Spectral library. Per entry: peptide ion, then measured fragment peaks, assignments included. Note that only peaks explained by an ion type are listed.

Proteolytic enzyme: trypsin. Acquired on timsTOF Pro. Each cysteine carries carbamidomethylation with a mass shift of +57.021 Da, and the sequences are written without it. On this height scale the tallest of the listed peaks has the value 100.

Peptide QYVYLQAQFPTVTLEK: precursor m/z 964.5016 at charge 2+
mass=292.125, height=17 b2
mass=374.174, height=14 b3-NH3
mass=389.238, height=11 y3
mass=391.194, height=47 b3
mass=405.210, height=7 internal-YLQ
mass=426.200, height=9 internal-YVY
mass=490.288, height=19 y4
mass=526.260, height=15 a4
mass=537.230, height=24 b4-NH3
mass=554.258, height=56 b4
mass=650.313, height=25 b5-NH3
mass=667.343, height=45 b5
mass=787.452, height=100 y7
mass=795.405, height=17 b6
mass=849.410, height=7 b7-NH3
mass=900.478, height=6 y15^2
mass=934.513, height=25 y8
mass=955.488, height=45 parent-H2O^2
mass=1062.571, height=11 y9
mass=1133.598, height=30 y10
mass=1141.570, height=8 b9
mass=1261.667, height=11 y11
mass=1537.852, height=18 y13
Probability: 90%